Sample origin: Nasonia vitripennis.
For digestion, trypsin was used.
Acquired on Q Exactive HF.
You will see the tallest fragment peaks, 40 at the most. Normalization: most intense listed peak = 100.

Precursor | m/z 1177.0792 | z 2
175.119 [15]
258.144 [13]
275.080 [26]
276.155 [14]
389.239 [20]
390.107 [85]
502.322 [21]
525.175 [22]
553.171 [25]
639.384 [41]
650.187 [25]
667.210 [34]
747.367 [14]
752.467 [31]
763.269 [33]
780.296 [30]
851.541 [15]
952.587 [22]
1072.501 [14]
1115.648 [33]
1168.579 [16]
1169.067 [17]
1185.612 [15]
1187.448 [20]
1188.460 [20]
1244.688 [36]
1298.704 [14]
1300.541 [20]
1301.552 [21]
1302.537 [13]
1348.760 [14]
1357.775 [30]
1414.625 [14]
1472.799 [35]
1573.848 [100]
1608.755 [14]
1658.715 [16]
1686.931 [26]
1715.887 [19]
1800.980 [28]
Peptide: C[Carbamidomethyl]NDYNITDLEYTVLHLIEK
P(correct): 90%
Modified residues: carbamidomethylation on C1 | Chemical formula: C104H161N25O35S | Calculated mass: 2352.1308 Da | Precursor mass error: +5.6 ppm | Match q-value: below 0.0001 | Neutral mass: 2352.144 Da
Explained peaks:
175.119 [15] none
258.144 [13] y2-H2O
275.080 [26] b2
276.155 [14] y2
389.239 [20] y3
390.107 [85] b3
502.322 [21] y4
525.175 [22] a4
553.171 [25] b4
639.384 [41] y5
650.187 [25] b5-NH3
667.210 [34] b5
747.367 [14] none
752.467 [31] y6
763.269 [33] b6-NH3
780.296 [30] b6
851.541 [15] y7
952.587 [22] y8
1072.501 [14] none
1115.648 [33] y9
1168.579 [16] none
1169.067 [17] none
1185.612 [15] none
1187.448 [20] none
1188.460 [20] none
1244.688 [36] y10
1298.704 [14] none
1300.541 [20] none
1301.552 [21] none
1302.537 [13] none
1348.760 [14] none
1357.775 [30] y11
1414.625 [14] none
1472.799 [35] y12
1573.848 [100] y13
1608.755 [14] none
1658.715 [16] none
1686.931 [26] y14
1715.887 [19] none
1800.980 [28] y15